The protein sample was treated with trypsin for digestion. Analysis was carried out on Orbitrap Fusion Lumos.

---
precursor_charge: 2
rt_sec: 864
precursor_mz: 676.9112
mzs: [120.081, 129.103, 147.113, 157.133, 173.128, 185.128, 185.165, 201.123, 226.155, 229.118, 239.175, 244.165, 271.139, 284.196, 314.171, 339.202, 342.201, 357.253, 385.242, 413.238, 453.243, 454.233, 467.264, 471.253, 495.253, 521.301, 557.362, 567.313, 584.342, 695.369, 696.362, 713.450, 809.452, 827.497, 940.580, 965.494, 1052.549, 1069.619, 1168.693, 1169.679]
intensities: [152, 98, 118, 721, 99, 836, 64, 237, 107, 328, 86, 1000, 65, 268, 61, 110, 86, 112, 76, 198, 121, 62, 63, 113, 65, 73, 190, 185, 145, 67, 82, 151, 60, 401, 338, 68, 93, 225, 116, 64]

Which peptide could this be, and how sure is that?
ALVELNGVSLIPK
Certainty: 0.99

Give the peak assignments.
{"129.103": "y(1)-H2O", "147.113": "y(1)", "157.133": "a(2)", "173.128": "internal SL-CO", "185.128": "b(2)", "201.123": "internal SL", "226.155": "y(2)-H2O", "229.118": "internal VE", "244.165": "y(2)", "271.139": "internal NGV", "284.196": "b(3)", "342.201": "internal LVE", "357.253": "y(3)", "385.242": "a(4)", "413.238": "b(4)", "557.362": "y(5)", "713.450": "y(7)", "827.497": "y(8)", "940.580": "y(9)", "1069.619": "y(10)", "1168.693": "y(11)"}

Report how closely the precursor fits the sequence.
Compared with the calculated m/z (676.9110), the error amounts to +0.3 ppm.

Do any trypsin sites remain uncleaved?
The peptide contains none.